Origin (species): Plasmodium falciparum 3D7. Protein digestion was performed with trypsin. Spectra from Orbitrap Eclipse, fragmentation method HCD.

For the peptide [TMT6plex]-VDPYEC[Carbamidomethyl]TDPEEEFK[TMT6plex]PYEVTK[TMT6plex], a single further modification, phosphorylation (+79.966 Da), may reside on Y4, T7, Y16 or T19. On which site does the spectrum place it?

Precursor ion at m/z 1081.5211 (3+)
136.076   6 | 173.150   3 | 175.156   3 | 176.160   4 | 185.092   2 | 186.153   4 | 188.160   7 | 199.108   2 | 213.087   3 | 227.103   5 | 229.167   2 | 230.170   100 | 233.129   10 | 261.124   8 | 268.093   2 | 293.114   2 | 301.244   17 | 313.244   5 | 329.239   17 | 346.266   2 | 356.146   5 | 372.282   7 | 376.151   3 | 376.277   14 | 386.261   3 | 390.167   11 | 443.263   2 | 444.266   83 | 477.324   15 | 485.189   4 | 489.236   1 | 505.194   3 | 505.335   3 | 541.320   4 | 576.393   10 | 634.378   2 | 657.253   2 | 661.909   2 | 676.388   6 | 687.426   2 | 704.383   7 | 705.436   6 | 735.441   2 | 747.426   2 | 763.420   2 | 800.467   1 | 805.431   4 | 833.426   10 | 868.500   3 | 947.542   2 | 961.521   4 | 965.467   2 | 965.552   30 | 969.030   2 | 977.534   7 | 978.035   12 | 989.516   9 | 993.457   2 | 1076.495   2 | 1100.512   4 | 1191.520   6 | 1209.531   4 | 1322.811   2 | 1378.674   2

It sits on T7: [TMT6plex]-VDPYEC[Carbamidomethyl]T[Phospho]DPEEEFK[TMT6plex]PYEVTK[TMT6plex]. With the modification on T7 there is a fit to b4 at 704.383, b5 at 833.426 and b6 at 993.457; with it on Y4 there is not. The fragment evidence, y5 at 868.500, y6 at 965.552 and y12++ at 977.534, agrees with T7 but not with Y16. On the basis of y2 at 477.324, y3 at 576.393 and y6 at 965.552, the site that fits is T7, not T19.

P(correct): 99%
Peak identities:
* 136.08 = imm(Y)
* 185.09 = DP-CO internal
* 199.11 = PE-CO internal
* 213.09 = DP internal
* 227.10 = PE internal
* 230.17 = tag ion
* 233.13 = PY-CO internal
* 261.12 = PY internal
* 293.11 = YE internal
* 301.24 = a1
* 329.24 = b1
* 356.15 = PEE internal
* 376.15 = DPY internal
* 376.28 = y1
* 390.17 = PYE internal
* 444.27 = b2
* 477.32 = y2
* 485.19 = PEEE internal
* 489.24 = PYEV internal
* 505.19 = DPYE internal
* 505.34 = FK[TMT6plex] internal
* 541.32 = b3
* 576.39 = y3
* 634.38 = EFK[TMT6plex] internal
* 661.91 = y7++
* 676.39 = a4
* 687.43 = y4-H2O
* 704.38 = b4
* 705.44 = y4
* 735.44 = y8++
* 747.43 = K[TMT6plex]PYE internal
* 763.42 = EEFK[TMT6plex] internal
* 805.43 = a5
* 833.43 = b5
* 868.50 = y5
* 947.54 = y6-H2O
* 965.47 = a6
* 965.55 = y6
* 969.03 = y12-NH3++
* 977.53 = y12++
* 978.04 = y12++ iso1
* 989.52 = PEEEFK[TMT6plex] internal
* 993.46 = b6
* 1076.50 = b7-H3PO4
* 1191.52 = b8-H3PO4
* 1322.81 = y7